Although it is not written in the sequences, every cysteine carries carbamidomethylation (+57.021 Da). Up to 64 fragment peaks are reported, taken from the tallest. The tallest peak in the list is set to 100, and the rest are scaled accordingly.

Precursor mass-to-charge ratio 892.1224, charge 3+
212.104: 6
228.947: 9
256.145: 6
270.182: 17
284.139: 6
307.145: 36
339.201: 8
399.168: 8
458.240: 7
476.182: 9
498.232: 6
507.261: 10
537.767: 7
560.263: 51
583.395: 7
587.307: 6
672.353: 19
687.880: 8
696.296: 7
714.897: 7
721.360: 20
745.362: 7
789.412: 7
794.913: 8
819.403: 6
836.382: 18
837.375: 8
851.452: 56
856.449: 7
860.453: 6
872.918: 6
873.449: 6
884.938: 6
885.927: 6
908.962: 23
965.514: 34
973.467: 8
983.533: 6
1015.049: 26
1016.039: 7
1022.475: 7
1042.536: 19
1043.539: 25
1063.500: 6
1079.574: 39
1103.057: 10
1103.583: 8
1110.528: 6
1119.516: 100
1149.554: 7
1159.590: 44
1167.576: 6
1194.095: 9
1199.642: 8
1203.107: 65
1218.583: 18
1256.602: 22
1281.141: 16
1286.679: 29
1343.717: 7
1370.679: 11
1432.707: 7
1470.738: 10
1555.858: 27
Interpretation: LGVSCEVIDLRTIVPWDVDTVCK
Estimated probability: 99%
Could also be: none close
PTMs: only the fixed ones
Molecular formula: C117H192N30O37S2
Calculated mass: 2673.3506 Da
Error: -2.0 ppm
Organism: Mus musculus
Observed mass: 2673.345 Da
Order not fixed by the main ion series: G2-V3, V18-D19, T20-V21, C22-K23
Ions assigned: 307.145 (y2), 507.261 (y4), 721.360 (y6), 836.382 (y7), 1022.475 (y8), 1119.516 (y9), 560.263 (y9++), 1218.583 (y10), 1432.707 (y12), 794.913 (y13++), 851.452 (y14++), 908.962 (y15++), 965.514 (y16++), 1015.049 (y17++), 1079.574 (y18++), 1159.590 (y19++), 1203.107 (y20++), 1281.141 (y22++), 270.182 (b3), 745.362 (b7), 973.467 (b9), 1343.717 (b12), 672.353 (b12++), 1555.858 (b14), 1194.095 (y20-H2O++), 339.201 (b4-H2O), 256.145 (int. PW-CO), 284.139 (int. PW), 399.168 (int. PWD), 476.182 (int. VSCE)

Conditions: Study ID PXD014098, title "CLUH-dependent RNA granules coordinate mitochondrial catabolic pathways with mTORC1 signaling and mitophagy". The sample comes from Mus musculus. The digestion used trypsin. Acquisition details: instrument Q Exactive, fragmentation HCD.